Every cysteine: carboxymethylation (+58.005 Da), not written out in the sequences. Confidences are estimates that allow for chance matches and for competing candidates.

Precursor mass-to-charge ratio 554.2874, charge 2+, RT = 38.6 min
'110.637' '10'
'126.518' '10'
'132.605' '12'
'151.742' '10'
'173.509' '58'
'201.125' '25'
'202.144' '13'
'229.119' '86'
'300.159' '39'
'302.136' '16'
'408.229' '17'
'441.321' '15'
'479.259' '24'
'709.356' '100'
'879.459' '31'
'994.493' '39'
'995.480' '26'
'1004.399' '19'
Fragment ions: 408.229 = y3; 479.259 = y4; 709.356 = y6; 879.459 = y8; 994.493 = y9; 229.119 = b2; 300.159 = b3; 201.125 = a2; 302.136 = internal-TEA
Proposed peptides:
* IDAVTEANFK - 0.99
Chemical formula: C49H78N12O17
Theoretical neutral mass: 1106.5608 Da
Mass error: -0.5 ppm
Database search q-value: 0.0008
Source protein: Ig-like domain-containing protein (MEDL_8423, A0A8S3Q859)
Organism: Mytilus edulis
Neutral mass: 1106.560 Da
Residues the ladder does not order: T5-E6, N8-K10

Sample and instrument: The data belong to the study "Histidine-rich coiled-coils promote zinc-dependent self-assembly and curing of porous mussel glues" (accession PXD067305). The analysed material came from Mytilus edulis. Digest: trypsin. MS instrument: Orbitrap Fusion.